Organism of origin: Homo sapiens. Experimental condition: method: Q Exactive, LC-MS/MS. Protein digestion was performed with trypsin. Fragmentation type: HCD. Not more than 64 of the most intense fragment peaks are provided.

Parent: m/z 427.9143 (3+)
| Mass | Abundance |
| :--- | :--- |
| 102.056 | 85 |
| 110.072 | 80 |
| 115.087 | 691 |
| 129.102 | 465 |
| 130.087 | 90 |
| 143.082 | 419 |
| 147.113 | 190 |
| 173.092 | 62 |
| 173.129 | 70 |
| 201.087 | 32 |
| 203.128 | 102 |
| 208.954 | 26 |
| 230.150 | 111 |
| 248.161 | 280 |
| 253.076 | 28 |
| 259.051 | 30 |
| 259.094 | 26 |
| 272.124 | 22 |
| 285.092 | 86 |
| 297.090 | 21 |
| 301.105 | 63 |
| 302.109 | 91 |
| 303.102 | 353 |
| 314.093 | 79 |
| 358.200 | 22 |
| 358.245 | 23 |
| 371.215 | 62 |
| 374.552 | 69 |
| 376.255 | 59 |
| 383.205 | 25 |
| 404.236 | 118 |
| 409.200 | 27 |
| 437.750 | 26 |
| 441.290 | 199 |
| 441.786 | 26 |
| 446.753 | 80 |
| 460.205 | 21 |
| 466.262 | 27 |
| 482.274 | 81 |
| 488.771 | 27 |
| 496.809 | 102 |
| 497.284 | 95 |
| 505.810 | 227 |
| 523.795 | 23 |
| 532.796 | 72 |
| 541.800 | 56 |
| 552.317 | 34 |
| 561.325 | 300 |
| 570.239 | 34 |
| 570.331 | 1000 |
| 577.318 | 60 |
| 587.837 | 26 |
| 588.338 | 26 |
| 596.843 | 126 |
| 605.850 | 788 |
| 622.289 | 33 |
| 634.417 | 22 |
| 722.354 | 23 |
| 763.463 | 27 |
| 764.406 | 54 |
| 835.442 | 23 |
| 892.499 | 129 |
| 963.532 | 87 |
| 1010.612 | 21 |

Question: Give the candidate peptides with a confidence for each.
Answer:
1) AAEEVRHLKTK (confidence 0.99)

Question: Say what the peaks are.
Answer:
102.056  imm(E)
110.072  imm(H)
115.087  a2+
129.102  y1-H2O+
130.087  y1-NH3+
143.082  b2+
147.113  y1+
173.092  int. AE-CO
201.087  int. AE
230.150  y2-H2O+
248.161  y2+
259.094  int. EE
272.124  b3+
358.245  y3-H2O+
376.255  y3+
404.236  y10+++
441.290  y7++
496.809  y8-H2O++
505.810  y8++
561.325  y9-H2O++
570.331  y9++
596.843  y10-H2O++
605.850  y10++
1010.612  y8+